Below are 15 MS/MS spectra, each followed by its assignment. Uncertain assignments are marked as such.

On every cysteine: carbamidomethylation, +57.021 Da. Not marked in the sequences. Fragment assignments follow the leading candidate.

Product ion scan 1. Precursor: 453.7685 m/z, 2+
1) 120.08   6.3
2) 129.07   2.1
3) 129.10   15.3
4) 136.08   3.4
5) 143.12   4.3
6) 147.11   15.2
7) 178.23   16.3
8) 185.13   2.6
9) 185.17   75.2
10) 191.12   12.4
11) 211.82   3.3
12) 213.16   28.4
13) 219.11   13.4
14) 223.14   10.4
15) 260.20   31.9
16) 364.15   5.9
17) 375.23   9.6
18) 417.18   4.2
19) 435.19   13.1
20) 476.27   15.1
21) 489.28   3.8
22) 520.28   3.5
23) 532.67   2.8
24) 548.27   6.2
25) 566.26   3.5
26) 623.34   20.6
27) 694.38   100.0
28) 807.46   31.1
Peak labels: 147.11 (y1+); 260.20 (y2+); 375.23 (y3+); 476.27 (y4+); 623.34 (y5+); 694.38 (y6+); 807.46 (y7+); 213.16 (b2+); 129.10 (y1-H2O+); 185.17 (a2+); 185.13 (int(LA)); 191.12 (int(AF-CO)); 219.11 (int(AF)); 364.15 (int(FTD)); 435.19 (int(AFTD)); 120.08 (imm(F))
Candidates: {"VLAFTDLK": 0.99}
Share of listed intensity explained: 86%

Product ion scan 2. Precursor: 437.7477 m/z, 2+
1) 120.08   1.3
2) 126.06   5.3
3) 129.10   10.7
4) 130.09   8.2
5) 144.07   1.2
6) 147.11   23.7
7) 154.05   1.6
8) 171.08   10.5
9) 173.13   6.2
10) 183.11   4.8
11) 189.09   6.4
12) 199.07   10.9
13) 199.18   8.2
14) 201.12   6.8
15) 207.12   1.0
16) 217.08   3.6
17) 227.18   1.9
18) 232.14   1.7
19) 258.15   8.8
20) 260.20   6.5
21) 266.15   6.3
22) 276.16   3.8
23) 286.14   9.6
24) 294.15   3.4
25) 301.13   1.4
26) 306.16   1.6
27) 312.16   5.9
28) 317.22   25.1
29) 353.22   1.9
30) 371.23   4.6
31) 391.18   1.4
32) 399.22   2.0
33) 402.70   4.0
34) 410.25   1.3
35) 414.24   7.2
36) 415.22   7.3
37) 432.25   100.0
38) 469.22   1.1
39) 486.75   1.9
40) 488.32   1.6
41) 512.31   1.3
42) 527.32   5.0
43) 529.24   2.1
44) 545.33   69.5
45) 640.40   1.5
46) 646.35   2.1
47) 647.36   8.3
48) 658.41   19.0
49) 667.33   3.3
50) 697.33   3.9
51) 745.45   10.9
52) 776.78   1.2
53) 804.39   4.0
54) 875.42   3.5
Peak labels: 147.11 (y1+); 260.20 (y2+); 317.22 (y3+); 432.25 (y4+); 545.33 (y5+); 658.41 (y6+); 745.45 (y7+); 217.08 (b2+); 129.10 (y1-H2O+); 130.09 (y1-NH3+); 414.24 (y4-H2O+); 415.22 (y4-NH3+); 527.32 (y5-H2O+); 640.40 (y6-H2O+); 199.07 (b2-H2O+); 312.16 (b3-H2O+); 189.09 (a2+); 173.13 (int(SL-CO)); 183.11 (int(SL-H2O)); 199.18 (int(LL-CO)); 201.12 (int(SL)); 227.18 (int(LL)); 286.14 (int(LDG)); 399.22 (int(LLDG))
Candidates: {"ESLLDGIK": 0.99}
Share of listed intensity explained: 79%

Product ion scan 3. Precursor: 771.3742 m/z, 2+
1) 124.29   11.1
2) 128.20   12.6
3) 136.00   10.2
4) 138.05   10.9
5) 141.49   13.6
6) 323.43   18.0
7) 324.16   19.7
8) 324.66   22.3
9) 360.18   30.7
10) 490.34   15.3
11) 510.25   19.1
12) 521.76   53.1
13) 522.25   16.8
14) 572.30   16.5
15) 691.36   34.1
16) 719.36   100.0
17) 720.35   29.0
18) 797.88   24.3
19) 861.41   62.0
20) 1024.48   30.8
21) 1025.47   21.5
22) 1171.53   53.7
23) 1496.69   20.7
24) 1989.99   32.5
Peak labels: nothing assigned
Candidates: none found

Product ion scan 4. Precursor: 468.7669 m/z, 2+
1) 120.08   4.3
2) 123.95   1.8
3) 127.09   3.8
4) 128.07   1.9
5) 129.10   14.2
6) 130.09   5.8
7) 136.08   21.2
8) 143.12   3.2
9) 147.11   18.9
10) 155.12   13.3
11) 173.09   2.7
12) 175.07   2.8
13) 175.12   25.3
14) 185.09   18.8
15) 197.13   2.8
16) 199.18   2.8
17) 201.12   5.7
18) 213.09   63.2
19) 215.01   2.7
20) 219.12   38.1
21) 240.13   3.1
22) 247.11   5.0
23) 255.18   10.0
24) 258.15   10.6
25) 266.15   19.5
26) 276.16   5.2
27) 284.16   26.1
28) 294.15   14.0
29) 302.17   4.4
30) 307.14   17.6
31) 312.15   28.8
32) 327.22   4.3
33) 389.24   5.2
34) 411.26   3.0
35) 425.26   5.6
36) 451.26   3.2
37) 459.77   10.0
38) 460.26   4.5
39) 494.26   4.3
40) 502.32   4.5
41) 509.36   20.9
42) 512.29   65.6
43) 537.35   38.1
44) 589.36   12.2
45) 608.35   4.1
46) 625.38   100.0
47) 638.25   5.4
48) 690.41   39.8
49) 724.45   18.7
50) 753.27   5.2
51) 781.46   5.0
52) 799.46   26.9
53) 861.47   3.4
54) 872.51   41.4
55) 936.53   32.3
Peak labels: 175.12 (y1+); 625.38 (y5+); 724.45 (y6+); 411.26 (y7++); 213.09 (b2+); 312.15 (b3+); 608.35 (y5-NH3+); 294.15 (b3-H2O+); 185.09 (a2+); 284.16 (a3+); 459.77 (precursor-H2O++); 460.26 (precursor-NH3++); 936.53 (precursor+)
Candidates: {"DPVHVTIR": 0.30}

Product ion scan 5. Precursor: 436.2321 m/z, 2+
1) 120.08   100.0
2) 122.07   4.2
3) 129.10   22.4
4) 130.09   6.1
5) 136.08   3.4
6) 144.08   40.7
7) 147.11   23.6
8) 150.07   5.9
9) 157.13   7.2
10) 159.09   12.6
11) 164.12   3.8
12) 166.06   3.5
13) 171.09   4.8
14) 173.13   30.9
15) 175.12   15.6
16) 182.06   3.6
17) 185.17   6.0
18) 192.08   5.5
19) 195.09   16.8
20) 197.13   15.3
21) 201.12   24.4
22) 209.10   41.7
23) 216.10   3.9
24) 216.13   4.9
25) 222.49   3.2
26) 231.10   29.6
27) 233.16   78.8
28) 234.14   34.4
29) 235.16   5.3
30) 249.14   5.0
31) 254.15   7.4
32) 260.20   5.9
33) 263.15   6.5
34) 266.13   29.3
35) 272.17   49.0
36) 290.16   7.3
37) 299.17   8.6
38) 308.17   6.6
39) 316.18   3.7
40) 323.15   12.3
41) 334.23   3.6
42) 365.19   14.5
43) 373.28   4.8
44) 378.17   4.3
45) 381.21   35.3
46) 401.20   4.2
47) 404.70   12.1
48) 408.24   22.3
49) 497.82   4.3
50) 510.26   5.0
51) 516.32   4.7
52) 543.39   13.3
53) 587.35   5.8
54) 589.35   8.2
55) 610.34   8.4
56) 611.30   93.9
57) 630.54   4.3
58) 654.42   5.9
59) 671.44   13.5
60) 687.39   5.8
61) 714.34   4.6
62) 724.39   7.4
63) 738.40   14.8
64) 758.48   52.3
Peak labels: 147.11 (y1+); 234.14 (y2+); 381.21 (y3+); 510.26 (y4+); 611.30 (y5+); 724.39 (y6+); 129.10 (y1-H2O+); 130.09 (y1-NH3+); 216.13 (y2-H2O+); 233.16 (a2+); 120.08 (imm(F))
Candidates: {"FITEFSK": 0.95}
Share of listed intensity explained: 39%

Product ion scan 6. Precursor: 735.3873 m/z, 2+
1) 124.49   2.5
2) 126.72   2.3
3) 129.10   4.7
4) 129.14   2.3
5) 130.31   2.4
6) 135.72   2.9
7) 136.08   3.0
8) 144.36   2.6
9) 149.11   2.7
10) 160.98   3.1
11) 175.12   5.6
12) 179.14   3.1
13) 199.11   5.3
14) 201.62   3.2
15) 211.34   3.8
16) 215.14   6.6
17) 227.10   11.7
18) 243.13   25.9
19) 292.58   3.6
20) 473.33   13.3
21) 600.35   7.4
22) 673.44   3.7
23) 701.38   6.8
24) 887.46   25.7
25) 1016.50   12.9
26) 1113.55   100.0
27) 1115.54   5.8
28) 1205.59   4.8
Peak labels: nothing assigned
Candidates: not identified

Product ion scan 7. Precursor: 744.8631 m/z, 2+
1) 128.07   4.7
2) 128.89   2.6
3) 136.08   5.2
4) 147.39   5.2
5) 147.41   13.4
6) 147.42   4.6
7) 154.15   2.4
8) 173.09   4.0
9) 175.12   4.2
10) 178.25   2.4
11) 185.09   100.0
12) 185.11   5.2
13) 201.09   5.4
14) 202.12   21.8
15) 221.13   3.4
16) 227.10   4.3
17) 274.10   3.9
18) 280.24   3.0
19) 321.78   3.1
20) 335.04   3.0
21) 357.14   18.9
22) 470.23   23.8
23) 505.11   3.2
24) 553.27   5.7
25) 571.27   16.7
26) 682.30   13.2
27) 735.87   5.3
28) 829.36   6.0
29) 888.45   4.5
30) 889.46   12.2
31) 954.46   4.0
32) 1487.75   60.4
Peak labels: nothing assigned
Candidates: no peptide assigned

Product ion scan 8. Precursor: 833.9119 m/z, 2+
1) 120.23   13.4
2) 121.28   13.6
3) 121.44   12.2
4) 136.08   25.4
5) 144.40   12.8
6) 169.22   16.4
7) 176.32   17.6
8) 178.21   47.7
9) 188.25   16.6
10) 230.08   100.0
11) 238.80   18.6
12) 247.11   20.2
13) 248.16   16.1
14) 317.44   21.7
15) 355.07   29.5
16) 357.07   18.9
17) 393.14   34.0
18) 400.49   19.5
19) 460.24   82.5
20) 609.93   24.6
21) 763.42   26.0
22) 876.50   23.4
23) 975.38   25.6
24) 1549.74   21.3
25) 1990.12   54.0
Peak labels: nothing assigned
Candidates: no confident match

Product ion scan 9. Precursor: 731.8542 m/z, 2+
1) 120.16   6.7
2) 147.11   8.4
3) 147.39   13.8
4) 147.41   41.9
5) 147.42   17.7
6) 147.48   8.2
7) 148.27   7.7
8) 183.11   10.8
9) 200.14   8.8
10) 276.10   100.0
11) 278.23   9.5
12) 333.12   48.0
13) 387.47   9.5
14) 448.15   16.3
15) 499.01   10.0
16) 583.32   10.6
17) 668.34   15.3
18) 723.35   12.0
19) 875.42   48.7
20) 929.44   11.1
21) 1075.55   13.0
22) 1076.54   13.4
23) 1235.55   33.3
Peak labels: 147.11 (y1+); 583.32 (y5+); 875.42 (y7+); 1075.55 (y9+); 1235.55 (y10+); 200.14 (a2+); 723.35 (precursor-NH3++)
Candidates: {"INCSIYEHEAVK": 0.90}
Share of listed intensity explained: 28%

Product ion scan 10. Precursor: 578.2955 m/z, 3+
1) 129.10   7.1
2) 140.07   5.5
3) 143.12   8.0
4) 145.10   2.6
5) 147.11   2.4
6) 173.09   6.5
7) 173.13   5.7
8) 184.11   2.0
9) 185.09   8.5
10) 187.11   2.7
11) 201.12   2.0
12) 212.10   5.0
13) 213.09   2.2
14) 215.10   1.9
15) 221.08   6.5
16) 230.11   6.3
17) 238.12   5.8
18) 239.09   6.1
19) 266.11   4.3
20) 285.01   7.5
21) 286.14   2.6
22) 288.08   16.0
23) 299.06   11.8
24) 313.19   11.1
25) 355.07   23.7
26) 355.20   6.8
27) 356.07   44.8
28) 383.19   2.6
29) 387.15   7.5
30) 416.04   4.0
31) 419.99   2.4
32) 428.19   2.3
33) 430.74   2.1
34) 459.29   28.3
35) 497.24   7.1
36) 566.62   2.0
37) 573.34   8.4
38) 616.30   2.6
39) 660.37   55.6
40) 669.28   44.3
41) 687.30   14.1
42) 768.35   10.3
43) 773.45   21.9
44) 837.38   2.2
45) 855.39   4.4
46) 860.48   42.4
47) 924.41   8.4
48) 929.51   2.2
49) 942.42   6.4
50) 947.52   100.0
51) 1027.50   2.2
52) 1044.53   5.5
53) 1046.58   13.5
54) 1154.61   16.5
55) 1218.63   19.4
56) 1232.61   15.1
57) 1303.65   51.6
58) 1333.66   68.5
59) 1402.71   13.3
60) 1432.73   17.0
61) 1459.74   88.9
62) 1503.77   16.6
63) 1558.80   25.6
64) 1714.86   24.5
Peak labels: nothing assigned
Candidates: not identified

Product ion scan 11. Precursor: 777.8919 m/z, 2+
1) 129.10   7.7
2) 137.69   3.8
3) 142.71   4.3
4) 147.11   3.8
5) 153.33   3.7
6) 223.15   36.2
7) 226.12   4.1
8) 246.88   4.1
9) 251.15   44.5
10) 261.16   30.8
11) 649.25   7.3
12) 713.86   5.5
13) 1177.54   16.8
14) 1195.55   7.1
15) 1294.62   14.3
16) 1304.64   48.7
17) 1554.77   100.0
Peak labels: 147.11 (y1+); 261.16 (y2+); 1304.64 (y12+); 251.15 (b2+); 1195.55 (b11+); 1294.62 (b12+); 129.10 (y1-H2O+); 1177.54 (b11-H2O+); 223.15 (a2+); 1554.77 (precursor+)
Candidates: {"HLKDDLEADSAVNK": 0.90}
Share of listed intensity explained: 90%

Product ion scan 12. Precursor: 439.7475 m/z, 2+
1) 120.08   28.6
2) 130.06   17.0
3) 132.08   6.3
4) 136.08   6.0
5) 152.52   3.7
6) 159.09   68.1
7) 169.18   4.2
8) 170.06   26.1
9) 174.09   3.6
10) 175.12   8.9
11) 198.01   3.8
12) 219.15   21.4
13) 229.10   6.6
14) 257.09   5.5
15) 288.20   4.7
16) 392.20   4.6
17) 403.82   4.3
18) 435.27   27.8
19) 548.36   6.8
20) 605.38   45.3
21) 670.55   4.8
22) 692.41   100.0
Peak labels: 175.12 (y1+); 288.20 (y2+); 435.27 (y3+); 548.36 (y4+); 605.38 (y5+); 692.41 (y6+); 120.08 (imm(F)); 159.09 (imm(W))
Candidates: {"WSGLFLR": 0.99}
Share of listed intensity explained: 71%

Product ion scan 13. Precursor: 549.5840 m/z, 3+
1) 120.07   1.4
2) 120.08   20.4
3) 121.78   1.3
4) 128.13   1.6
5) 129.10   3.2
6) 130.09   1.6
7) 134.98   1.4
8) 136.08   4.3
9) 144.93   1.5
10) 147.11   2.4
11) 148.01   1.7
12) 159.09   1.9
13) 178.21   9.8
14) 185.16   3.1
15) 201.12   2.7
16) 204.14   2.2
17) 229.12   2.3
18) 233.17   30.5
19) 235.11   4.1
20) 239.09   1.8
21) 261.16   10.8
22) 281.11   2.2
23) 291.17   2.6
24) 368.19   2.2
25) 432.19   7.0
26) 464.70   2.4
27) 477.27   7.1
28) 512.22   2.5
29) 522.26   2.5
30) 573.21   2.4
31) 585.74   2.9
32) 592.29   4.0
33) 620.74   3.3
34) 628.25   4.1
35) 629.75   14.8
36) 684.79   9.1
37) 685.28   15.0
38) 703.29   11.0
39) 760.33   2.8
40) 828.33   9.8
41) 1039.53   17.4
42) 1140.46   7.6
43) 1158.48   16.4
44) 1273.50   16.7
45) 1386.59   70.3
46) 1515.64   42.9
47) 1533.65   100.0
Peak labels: nothing assigned
Candidates: unidentified

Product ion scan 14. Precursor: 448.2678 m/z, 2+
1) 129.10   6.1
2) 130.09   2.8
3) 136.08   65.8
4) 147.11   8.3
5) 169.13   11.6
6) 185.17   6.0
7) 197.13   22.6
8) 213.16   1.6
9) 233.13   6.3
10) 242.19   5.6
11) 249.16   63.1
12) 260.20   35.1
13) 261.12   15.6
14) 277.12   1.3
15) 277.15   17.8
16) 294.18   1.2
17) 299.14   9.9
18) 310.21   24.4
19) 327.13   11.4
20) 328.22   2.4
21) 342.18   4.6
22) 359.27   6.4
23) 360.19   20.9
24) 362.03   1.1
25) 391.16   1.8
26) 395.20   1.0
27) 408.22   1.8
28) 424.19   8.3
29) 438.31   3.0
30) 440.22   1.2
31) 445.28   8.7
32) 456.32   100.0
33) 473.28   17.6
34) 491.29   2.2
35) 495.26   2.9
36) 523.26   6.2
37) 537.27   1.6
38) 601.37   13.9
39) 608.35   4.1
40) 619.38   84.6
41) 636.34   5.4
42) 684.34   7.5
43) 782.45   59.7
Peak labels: 147.11 (y1+); 260.20 (y2+); 359.27 (y3+); 456.32 (y4+); 619.38 (y5+); 782.45 (y6+); 277.15 (b2+); 440.22 (b3+); 537.27 (b4+); 636.34 (b5+); 129.10 (y1-H2O+); 130.09 (y1-NH3+); 242.19 (y2-H2O+); 438.31 (y4-H2O+); 249.16 (a2+); 608.35 (a5+); 169.13 (int(PV-CO)); 185.17 (int(VL-CO)); 197.13 (int(PV)); 213.16 (int(VL)); 233.13 (int(YP-CO)); 261.12 (int(YP)); 299.14 (int(YY-CO)); 310.21 (int(PVL)); 327.13 (int(YY)); 360.19 (int(YPV)); 424.19 (int(YYP)); 473.28 (int(YPVL)); 523.26 (int(YYPV)); 136.08 (imm(Y))
Candidates: {"IYYPVLK": 0.90, "LYYPVLK": 0.05}
Leucine and isoleucine cannot be told apart here.
Share of listed intensity explained: 93%

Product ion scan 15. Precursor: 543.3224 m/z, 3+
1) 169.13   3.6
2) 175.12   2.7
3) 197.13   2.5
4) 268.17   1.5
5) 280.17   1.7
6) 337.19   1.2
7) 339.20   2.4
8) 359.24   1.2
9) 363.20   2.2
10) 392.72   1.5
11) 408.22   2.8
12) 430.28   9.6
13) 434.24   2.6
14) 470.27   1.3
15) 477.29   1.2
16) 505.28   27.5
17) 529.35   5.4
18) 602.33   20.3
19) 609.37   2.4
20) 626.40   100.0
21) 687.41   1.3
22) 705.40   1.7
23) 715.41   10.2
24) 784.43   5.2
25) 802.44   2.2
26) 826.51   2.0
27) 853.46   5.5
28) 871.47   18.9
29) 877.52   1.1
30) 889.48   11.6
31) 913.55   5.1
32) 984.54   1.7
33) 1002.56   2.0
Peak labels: nothing assigned
Candidates: unknown

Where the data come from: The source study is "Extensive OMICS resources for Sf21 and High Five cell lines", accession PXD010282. The study's record names Spodoptera frugiperda and Trichoplusia ni. The digest was prepared with trypsin. Where isotope peaks gave a fragment's charge, it was converted to its singly charged m/z.